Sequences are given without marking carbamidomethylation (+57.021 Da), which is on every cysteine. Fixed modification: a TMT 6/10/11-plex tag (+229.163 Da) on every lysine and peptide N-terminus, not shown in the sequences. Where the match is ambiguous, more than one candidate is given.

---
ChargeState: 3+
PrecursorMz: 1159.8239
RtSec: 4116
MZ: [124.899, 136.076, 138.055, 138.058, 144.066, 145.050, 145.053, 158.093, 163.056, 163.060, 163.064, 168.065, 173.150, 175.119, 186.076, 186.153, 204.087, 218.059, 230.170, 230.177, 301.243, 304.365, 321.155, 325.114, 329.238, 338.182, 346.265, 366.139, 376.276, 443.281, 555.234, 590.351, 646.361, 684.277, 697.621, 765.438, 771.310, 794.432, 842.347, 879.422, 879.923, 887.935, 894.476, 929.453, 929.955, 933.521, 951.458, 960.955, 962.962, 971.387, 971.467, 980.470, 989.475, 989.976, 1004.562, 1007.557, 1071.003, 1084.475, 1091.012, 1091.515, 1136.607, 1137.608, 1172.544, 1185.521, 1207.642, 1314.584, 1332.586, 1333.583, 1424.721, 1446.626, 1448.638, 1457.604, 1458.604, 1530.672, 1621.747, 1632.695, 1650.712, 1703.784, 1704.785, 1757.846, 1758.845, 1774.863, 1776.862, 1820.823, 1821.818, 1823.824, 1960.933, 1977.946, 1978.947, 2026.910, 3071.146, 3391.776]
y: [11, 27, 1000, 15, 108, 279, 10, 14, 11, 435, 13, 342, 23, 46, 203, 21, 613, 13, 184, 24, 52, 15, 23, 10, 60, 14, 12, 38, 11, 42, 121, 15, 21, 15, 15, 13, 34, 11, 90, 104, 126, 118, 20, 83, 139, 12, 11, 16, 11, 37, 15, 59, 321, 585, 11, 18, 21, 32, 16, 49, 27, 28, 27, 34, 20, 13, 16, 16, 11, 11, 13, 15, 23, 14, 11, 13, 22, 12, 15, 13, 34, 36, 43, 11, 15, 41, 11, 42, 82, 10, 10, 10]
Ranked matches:
* VN(+1702.58)FTLEASEGCYR (prob. 90%)
Monoisotopic mass: 3476.4372 Da; Precursor mass error: +3.6 ppm; Organism: Homo sapiens
Ion assignments: Imm-Y at 136.076; HexNAc fragment at 138.055; HexNAc fragment at 144.066; y1-NH3 at 158.093; HexNAc-2H2O at 168.065; y1 at 175.119; HexNAc-H2O at 186.076; HexNAc at 204.087; int(GC) at 218.059; intact tag at 230.170; a1 at 301.243; y2-NH3 at 321.155; b1 at 329.238; y2 at 338.182; HexHexNAc at 366.139; b2 at 443.281; y4 at 555.234; b3 at 590.351; y5 at 684.277; y6 at 771.310; y7 at 842.347; Y0^2+ at 887.935; b6 at 933.521; y8 at 971.387; Y1^2+ at 989.475; Y1^2+ isotope at 989.976; b7 at 1004.562; y9 at 1084.475; Y2^2+ at 1091.012; y10 at 1185.521; y11-H2O at 1314.584; y11 at 1332.586; y11 isotope at 1333.583; y12 at 1446.626; Y0 at 1774.863; Y1 at 1977.946; Y1 isotope at 1978.947

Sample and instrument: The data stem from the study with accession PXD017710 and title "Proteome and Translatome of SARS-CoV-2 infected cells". The sample originates from Homo sapiens. Experimental condition: run type: fraction series; material: cells; fraction: 3. Proteolysis was carried out with trypsin. Acquired on Q Exactive HF with HCD.